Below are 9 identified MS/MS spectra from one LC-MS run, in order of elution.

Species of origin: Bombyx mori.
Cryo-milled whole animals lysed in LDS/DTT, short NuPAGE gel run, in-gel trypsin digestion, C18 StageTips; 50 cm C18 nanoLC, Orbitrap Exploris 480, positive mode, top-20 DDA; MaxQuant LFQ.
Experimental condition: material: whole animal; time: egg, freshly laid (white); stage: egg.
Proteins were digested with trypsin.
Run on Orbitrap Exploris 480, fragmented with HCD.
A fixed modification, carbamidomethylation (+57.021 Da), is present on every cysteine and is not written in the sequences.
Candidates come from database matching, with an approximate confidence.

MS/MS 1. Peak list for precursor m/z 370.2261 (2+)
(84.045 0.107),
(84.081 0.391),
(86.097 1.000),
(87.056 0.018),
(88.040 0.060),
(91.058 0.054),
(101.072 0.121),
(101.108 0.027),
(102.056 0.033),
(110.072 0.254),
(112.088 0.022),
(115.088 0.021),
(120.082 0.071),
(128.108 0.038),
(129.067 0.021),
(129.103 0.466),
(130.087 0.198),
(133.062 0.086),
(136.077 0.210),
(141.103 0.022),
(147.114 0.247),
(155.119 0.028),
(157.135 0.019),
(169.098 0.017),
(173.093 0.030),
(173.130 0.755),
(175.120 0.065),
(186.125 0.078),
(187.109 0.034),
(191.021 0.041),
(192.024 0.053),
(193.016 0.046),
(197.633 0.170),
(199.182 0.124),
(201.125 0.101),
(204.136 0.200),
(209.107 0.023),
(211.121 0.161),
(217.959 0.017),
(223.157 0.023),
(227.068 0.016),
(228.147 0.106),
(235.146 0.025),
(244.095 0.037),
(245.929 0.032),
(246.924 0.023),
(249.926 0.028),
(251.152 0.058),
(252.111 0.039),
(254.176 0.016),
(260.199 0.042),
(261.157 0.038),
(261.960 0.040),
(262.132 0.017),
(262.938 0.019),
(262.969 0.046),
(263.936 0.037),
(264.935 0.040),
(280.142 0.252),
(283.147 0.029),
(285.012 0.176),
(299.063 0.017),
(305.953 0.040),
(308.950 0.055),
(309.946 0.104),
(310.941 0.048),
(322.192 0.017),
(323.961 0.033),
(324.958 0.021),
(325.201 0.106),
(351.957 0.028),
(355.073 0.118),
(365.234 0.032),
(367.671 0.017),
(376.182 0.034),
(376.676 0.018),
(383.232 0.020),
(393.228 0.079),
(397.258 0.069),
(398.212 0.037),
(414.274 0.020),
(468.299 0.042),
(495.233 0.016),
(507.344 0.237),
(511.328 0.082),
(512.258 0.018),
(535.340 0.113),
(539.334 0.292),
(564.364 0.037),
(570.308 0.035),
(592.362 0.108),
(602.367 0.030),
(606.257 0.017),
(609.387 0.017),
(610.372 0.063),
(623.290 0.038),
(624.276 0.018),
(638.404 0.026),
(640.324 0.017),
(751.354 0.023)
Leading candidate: TVAAHLK
Est. probability: 90%
What each peak is: 147.114 [y1 +K], 260.199 [y2 +L], 397.258 [y3 +H], 468.299 [y4 +A], 539.334 [y5 +A], 638.404 [y6 +V], 201.125 [b2 +TV], 129.103 [y1-H2O], 130.087 [y1-NH3], 173.130 [a2], 280.142 [internal AAH], 322.192 [internal AHL], 393.228 [internal AAHL], 84.081 [Imm-K-NH3], 86.097 [Imm-L/I], 101.108 [Imm-K], 110.072 [Imm-H]

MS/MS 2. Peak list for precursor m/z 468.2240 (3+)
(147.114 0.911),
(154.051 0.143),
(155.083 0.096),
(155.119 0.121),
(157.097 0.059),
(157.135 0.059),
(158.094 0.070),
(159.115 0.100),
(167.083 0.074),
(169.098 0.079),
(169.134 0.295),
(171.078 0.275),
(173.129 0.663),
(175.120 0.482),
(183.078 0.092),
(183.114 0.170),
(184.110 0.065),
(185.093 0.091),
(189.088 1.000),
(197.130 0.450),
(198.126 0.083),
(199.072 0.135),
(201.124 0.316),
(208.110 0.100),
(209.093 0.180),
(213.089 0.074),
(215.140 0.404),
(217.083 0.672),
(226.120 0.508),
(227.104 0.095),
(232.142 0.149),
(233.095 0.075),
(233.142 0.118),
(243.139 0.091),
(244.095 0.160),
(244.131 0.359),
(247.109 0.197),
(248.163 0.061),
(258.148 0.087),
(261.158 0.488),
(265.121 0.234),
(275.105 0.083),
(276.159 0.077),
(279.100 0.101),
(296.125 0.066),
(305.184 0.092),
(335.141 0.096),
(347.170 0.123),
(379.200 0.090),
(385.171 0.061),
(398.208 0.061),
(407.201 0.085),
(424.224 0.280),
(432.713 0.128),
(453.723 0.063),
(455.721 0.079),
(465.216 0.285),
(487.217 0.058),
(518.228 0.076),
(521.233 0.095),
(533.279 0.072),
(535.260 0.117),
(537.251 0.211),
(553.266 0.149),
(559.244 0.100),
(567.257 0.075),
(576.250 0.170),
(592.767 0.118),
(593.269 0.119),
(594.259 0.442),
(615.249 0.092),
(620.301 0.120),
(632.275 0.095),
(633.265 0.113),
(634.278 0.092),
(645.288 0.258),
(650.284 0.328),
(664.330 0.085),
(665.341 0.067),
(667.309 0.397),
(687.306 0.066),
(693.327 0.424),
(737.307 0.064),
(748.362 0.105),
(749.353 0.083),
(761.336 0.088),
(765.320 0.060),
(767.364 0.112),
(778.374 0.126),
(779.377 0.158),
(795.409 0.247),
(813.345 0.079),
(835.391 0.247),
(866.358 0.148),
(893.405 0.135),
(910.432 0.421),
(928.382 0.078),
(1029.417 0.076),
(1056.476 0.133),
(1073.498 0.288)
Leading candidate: LSEYDKNEYNK
Est. probability: 99%
What each peak is: 147.114 [y1 +K], 261.158 [y2 +N], 424.224 [y3 +Y], 553.266 [y4 +E], 667.309 [y5 +N], 795.409 [y6 +K], 398.208 [y6++], 910.432 [y7 +D], 455.721 [y7++], 1073.498 [y8 +Y], 537.251 [y8++], 645.288 [y10++ +SE], 201.124 [b2 +LS], 244.131 [y2-NH3], 407.201 [y3-NH3], 535.260 [y4-H2O], 650.284 [y5-NH3], 778.374 [y6-NH3], 893.405 [y7-NH3], 1056.476 [y8-NH3], 592.767 [y9-H2O++], 593.269 [y9-NH3++], 183.114 [b2-H2O], 173.129 [a2], 487.217 [internal DKNE]
Apparently also in the isolation window: ELVECGTK [z=2] - 248.163 [y2], 305.184 [y3], 465.216 [y4], 594.259 [y5], 693.327 [y6]

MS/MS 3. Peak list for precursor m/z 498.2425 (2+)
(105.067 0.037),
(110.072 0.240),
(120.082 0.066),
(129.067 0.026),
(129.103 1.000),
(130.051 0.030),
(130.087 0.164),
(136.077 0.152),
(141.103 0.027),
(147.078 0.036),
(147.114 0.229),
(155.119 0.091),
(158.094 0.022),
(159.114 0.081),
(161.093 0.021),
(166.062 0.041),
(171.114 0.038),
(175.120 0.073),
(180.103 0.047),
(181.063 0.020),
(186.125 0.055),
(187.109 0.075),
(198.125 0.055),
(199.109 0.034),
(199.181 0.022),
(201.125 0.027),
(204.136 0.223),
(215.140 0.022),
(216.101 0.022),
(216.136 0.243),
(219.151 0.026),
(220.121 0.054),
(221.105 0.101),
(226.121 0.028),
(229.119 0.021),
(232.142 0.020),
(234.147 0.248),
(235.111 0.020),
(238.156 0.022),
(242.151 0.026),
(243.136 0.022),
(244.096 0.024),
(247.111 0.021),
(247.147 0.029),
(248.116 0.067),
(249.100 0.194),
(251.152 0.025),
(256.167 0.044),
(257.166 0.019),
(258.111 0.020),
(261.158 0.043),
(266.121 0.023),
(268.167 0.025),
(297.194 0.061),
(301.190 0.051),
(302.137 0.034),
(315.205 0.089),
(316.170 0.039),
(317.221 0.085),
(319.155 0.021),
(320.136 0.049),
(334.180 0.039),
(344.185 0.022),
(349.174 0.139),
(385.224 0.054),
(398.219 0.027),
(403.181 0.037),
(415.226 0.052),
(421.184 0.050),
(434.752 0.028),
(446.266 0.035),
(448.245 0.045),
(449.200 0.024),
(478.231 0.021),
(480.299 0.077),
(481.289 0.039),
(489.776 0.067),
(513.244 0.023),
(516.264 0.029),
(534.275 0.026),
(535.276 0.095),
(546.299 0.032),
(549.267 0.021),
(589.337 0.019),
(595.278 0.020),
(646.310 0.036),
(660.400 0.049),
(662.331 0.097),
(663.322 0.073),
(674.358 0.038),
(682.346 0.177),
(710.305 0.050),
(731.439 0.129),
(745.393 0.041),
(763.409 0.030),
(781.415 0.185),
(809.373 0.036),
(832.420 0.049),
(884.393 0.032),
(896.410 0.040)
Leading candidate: VSVDVM[+15.9949]SDK
Est. probability: 90%
What each peak is: 147.114 [y1 +K], 349.174 [y3 +SD], 595.278 [y5 +VM[+15.9949]], 710.305 [y6 +D], 809.373 [y7 +V], 896.410 [y8 +S], 187.109 [b2 +VS], 129.103 [y1-H2O], 130.087 [y1-NH3], 646.310 [y6-CH4SO], 268.167 [b3-H2O], 159.114 [a2]
Apparently also in the isolation window: SKVFSVDSK [z=2] - 216.136 [b2], 234.147 [y2], 315.205 [b3], 448.245 [y4], 535.276 [y5], 682.346 [y6], 763.409 [b7], 781.415 [y7]

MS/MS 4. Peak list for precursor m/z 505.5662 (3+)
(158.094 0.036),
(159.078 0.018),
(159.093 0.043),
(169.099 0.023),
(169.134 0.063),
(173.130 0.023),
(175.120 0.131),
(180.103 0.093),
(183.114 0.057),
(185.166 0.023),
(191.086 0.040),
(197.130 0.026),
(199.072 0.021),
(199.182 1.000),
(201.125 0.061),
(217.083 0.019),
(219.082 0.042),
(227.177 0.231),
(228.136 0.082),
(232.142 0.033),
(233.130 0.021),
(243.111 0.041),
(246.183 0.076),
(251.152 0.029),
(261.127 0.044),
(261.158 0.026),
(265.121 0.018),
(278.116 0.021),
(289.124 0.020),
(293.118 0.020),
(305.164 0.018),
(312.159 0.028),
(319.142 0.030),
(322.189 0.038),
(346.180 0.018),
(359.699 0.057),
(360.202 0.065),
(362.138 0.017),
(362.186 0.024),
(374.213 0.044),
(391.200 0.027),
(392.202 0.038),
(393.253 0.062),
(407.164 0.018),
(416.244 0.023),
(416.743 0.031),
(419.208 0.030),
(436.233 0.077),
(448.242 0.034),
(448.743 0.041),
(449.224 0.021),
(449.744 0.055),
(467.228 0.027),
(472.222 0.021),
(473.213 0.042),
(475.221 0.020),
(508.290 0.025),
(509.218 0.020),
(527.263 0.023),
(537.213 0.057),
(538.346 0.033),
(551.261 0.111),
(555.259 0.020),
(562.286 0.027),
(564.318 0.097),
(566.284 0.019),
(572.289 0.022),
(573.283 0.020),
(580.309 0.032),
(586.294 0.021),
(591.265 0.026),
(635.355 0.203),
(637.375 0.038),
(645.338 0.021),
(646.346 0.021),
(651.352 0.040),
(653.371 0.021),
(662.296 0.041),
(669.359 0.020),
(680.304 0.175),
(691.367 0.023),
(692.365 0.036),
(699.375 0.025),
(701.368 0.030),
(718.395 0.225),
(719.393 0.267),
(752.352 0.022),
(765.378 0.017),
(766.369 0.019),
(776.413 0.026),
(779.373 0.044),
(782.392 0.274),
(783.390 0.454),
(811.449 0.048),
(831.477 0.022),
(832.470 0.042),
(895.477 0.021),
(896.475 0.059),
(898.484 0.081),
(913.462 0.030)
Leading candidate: LNYESEVEDNFR
Est. probability: 90%
What each peak is: 175.120 [y1 +R], 322.189 [y2 +F], 436.233 [y3 +N], 551.261 [y4 +D], 680.304 [y5 +E], 779.373 [y6 +V], 228.136 [b2 +LN], 391.200 [b3 +Y], 158.094 [y1-NH3], 305.164 [y2-NH3], 419.208 [y3-NH3], 662.296 [y5-H2O]
Apparently also in the isolation window: LIM[+15.9949]AGNFVK [z=2] - 227.177 [b2], 246.183 [y2], 374.213 [b3], 393.253 [y3], 564.318 [y5], 635.355 [y6], 782.392 [y7], 895.477 [y8]

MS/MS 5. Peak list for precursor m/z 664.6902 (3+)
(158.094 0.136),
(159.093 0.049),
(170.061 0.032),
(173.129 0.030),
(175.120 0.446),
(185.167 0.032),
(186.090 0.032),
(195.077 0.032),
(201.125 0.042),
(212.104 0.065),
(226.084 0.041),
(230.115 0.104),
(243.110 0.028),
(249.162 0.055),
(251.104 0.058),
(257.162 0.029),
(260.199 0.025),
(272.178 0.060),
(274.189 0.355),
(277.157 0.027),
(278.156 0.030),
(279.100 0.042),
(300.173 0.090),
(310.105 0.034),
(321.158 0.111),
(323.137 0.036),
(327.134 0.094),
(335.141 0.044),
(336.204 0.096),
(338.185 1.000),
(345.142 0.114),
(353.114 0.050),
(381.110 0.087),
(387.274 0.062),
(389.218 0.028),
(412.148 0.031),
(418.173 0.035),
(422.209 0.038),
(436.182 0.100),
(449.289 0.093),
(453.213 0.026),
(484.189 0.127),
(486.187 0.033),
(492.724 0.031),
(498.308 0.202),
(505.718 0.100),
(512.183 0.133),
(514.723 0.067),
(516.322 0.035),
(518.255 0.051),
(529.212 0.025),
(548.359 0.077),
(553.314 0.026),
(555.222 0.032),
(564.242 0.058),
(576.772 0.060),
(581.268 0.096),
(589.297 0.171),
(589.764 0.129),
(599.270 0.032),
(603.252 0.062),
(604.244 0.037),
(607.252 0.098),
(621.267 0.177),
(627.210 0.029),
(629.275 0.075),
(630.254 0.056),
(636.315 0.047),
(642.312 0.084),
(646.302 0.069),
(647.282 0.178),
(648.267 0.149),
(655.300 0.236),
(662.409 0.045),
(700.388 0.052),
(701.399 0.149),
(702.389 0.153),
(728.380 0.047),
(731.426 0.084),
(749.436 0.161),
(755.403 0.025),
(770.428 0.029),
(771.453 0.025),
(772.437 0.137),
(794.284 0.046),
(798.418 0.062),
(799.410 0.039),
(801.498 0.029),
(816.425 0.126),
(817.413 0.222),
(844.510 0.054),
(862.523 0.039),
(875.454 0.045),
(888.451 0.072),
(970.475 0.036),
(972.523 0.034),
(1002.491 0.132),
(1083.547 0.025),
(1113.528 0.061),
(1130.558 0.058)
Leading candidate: VVHLVNSIQNADIAEDVR
Est. probability: 99%
What each peak is: 175.120 [y1 +R], 274.189 [y2 +V], 389.218 [y3 +D], 518.255 [y4 +E], 589.297 [y5 +A], 702.389 [y6 +I], 817.413 [y7 +D], 888.451 [y8 +A], 1002.491 [y9 +N], 1130.558 [y10 +Q], 336.204 [b3 +VVH], 449.289 [b4 +L], 548.359 [b5 +V], 662.409 [b6 +N], 749.436 [b7 +S], 862.523 [b8 +I], 158.094 [y1-NH3], 257.162 [y2-NH3], 799.410 [y7-H2O], 1113.528 [y10-NH3], 731.426 [b7-H2O], 844.510 [b8-H2O]

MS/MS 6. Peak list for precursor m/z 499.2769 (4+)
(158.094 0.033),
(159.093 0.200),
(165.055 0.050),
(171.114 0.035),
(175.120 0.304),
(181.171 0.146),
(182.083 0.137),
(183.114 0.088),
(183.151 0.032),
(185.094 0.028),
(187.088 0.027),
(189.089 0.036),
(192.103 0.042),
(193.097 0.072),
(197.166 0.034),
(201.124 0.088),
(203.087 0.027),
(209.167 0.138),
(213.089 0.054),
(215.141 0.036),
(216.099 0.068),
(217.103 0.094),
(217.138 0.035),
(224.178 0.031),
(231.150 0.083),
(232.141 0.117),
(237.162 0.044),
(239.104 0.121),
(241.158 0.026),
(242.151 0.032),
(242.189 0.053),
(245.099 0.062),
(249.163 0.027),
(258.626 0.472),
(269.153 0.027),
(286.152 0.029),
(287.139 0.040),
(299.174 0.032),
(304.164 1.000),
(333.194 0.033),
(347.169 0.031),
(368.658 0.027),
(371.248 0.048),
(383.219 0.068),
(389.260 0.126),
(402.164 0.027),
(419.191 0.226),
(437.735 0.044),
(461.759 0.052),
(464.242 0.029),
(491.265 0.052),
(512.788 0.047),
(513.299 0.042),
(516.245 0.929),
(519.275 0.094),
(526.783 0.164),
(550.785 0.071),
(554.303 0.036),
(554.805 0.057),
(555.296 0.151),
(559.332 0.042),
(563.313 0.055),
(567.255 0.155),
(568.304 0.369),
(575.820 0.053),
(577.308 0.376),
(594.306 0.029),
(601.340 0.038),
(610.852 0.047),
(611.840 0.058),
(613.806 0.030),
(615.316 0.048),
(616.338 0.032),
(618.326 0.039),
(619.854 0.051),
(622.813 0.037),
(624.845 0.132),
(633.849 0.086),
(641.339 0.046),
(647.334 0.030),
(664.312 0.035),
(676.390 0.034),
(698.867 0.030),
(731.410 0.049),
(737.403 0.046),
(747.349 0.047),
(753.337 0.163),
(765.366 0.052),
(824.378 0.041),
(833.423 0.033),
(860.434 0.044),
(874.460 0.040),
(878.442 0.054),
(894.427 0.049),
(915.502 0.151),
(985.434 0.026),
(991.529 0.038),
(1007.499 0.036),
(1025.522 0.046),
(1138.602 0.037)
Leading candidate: KLFPDSNLHTIIVPDER
Est. probability: 99%
What each peak is: 175.120 [y1 +R], 304.164 [y2 +E], 419.191 [y3 +D], 516.245 [y4 +P], 258.626 [y4++], 615.316 [y5 +V], 242.189 [b2 +KL], 389.260 [b3 +F], 601.340 [b5 +PD], 915.502 [b8 +SNL], 526.783 [b9++ +H], 577.308 [b10++ +T], 633.849 [b11++ +I], 158.094 [y1-NH3], 286.152 [y2-H2O], 287.139 [y2-NH3], 402.164 [y3-NH3], 224.178 [b2-H2O], 371.248 [b3-H2O], 568.304 [b10-H2O++], 624.845 [b11-H2O++], 731.410 [b13-NH3++], 185.094 [internal PD-CO], 213.089 [internal PD], 215.141 [internal TI], 664.312 [internal PDSNLH]

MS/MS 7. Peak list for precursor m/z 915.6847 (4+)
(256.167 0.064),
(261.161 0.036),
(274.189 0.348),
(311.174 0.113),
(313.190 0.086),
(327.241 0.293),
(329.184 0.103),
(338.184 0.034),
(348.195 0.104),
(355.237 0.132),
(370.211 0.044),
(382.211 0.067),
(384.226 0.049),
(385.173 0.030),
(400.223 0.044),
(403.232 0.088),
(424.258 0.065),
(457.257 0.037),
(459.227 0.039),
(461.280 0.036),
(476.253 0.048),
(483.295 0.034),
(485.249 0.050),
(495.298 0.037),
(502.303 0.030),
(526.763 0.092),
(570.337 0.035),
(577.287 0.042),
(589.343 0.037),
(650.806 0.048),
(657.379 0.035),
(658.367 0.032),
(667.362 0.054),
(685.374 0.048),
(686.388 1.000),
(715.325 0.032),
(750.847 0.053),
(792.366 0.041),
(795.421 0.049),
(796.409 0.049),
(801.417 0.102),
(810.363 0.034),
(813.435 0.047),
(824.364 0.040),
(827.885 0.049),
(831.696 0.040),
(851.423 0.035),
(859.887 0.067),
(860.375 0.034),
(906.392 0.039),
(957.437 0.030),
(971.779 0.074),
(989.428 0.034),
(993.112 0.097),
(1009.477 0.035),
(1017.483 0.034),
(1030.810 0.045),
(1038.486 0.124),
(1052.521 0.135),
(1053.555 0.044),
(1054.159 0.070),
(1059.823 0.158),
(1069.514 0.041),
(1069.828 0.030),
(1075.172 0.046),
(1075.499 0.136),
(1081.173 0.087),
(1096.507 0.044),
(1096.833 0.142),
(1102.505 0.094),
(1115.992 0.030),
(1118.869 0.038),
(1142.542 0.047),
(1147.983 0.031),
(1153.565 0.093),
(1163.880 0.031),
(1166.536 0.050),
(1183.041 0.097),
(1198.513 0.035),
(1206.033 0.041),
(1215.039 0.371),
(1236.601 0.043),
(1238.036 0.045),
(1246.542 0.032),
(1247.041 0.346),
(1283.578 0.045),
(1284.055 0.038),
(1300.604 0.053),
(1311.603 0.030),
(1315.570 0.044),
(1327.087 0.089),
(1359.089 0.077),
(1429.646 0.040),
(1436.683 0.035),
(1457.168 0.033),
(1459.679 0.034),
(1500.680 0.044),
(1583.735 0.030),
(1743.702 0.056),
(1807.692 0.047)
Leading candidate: VAAIQSIFISHPTGEMMQAM[+15.9949]AEM[+15.9949]THNDPSVEVR
Est. probability: 95%
What each peak is: 274.189 [y2 +VR], 403.232 [y3 +E], 502.303 [y4 +V], 686.388 [y6 +PS], 801.417 [y7 +D], 1052.521 [y9 +HN], 526.763 [y9++], 1153.565 [y10 +T], 577.287 [y10++], 1300.604 [y11 +M[+15.9949]], 650.806 [y11++], 1429.646 [y12 +E], 715.325 [y12++], 1500.680 [y13 +A], 750.847 [y13++], 824.364 [y14++ +M[+15.9949]], 859.887 [y15++ +A], 989.428 [y17++ +MQ], 1147.983 [y20++ +GEM], 1198.513 [y21++ +T], 1247.041 [y22++ +P], 831.696 [y22+++], 1315.570 [y23++ +H], 1359.089 [y24++ +S], 906.392 [y24+++], 993.112 [y26+++ +FI], 1030.810 [y27+++ +I], 1059.823 [y28+++ +S], 1102.505 [y29+++ +Q], 1163.880 [y31+++ +AI], 355.237 [b4], 483.295 [b5 +Q], 1236.601 [y11-CH4SO], 1283.578 [y11-NH3], 1436.683 [y13-CH4SO], 792.366 [y14-CH4SO++], 827.885 [y15-CH4SO++], 957.437 [y17-CH4SO++], 1115.992 [y20-CH4SO++], 1215.039 [y22-CH4SO++], 1238.036 [y22-H2O++], 1327.087 [y24-CH4SO++], 327.241 [a4], 256.167 [internal AAI], 261.161 [internal IF], 311.174 [internal IQS-H2O], 313.190 [internal AIQ], 329.184 [internal IQS], 338.184 [internal ISH], 348.195 [internal SIF], 384.226 [internal AAIQ], 385.173 [internal PTGE], 400.223 [internal AIQS], 461.280 [internal SIFI], 476.253 [internal QSIF]

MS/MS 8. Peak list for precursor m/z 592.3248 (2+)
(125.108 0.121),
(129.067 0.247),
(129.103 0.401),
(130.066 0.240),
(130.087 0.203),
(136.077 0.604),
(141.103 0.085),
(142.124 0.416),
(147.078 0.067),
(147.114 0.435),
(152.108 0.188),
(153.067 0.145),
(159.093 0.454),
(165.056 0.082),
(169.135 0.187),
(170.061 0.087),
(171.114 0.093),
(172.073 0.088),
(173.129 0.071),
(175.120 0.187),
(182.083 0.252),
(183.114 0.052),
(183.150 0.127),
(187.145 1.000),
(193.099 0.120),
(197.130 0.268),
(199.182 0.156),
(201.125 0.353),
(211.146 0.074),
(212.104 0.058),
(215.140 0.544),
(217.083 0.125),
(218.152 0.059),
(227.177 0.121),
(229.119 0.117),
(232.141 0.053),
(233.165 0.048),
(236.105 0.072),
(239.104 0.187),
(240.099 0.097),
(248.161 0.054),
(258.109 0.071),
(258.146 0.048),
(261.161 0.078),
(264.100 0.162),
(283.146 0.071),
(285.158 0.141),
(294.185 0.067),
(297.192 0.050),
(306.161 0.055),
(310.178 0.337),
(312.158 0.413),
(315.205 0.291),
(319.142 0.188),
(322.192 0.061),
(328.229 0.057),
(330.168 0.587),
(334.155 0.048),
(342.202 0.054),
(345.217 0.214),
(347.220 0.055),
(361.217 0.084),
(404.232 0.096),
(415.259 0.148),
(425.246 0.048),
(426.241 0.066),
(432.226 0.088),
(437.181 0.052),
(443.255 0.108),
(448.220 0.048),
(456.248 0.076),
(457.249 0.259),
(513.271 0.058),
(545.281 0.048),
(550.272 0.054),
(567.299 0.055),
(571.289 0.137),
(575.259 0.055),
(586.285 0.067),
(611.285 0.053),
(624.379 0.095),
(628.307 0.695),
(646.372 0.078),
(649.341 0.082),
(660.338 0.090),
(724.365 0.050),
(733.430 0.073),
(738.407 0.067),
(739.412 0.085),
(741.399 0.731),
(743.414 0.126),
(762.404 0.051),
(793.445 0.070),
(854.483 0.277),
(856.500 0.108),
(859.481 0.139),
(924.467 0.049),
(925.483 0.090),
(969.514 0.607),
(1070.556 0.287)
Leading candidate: LTDILGNFYK
Est. probability: 99%
What each peak is: 147.114 [y1 +K], 310.178 [y2 +Y], 457.249 [y3 +F], 571.289 [y4 +N], 628.307 [y5 +G], 741.399 [y6 +L], 854.483 [y7 +I], 969.514 [y8 +D], 1070.556 [y9 +T], 215.140 [b2 +LT], 330.168 [b3 +D], 443.255 [b4 +I], 129.103 [y1-H2O], 130.087 [y1-NH3], 611.285 [y5-NH3], 724.365 [y6-NH3], 197.130 [b2-H2O], 312.158 [b3-H2O], 425.246 [b4-H2O], 187.145 [a2], 415.259 [a4], 171.114 [internal LG], 172.073 [internal GN], 199.182 [internal IL-CO], 201.125 [internal DI-CO], 217.083 [internal TD], 227.177 [internal IL], 229.119 [internal DI], 285.158 [internal LGN], 319.142 [internal GNF], 342.202 [internal DIL], 432.226 [internal LGNF], 136.077 [Imm-Y]

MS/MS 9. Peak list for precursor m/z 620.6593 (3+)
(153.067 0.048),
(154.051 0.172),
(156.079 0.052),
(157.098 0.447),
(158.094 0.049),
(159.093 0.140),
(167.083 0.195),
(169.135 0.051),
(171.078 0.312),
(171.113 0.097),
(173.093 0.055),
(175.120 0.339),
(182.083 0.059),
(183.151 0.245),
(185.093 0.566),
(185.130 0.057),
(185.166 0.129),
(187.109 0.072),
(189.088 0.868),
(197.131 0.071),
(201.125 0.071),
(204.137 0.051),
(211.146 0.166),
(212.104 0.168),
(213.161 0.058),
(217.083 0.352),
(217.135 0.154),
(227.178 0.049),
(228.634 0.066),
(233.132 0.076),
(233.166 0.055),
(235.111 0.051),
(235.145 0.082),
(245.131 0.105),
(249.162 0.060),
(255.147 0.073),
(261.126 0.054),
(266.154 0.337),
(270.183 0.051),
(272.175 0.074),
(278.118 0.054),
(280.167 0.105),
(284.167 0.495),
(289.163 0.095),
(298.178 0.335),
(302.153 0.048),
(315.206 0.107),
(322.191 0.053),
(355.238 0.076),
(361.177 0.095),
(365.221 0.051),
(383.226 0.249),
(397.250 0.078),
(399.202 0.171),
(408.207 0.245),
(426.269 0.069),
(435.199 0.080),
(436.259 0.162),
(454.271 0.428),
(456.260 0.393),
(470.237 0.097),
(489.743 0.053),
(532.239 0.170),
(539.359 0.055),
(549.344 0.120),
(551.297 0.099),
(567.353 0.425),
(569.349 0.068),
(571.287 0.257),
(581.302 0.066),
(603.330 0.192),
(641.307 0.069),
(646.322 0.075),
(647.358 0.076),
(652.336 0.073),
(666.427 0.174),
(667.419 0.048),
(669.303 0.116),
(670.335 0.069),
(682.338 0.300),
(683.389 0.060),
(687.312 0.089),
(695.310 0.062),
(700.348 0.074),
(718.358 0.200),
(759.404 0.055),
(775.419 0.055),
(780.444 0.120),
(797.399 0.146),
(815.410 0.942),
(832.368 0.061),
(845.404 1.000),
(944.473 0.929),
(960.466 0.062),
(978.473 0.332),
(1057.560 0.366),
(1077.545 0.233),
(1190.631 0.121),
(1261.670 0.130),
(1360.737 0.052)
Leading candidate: SEPSVVAIVYPFTADHK
Est. probability: 99%
What each peak is: 399.202 [y3 +DHK], 470.237 [y4 +A], 571.287 [y5 +T], 718.358 [y6 +F], 815.410 [y7 +P], 408.207 [y7++], 978.473 [y8 +Y], 489.743 [y8++], 1077.545 [y9 +V], 1190.631 [y10 +I], 1261.670 [y11 +A], 1360.737 [y12 +V], 217.083 [b2 +SE], 670.335 [b7], 700.348 [y6-H2O], 797.399 [y7-H2O], 960.466 [y8-H2O], 581.302 [b6-H2O], 652.336 [b7-H2O], 189.088 [a2], 270.183 [internal VVA], 454.271 [internal PSVVA], 567.353 [internal PSVVAI], 669.303 [internal PFTADH]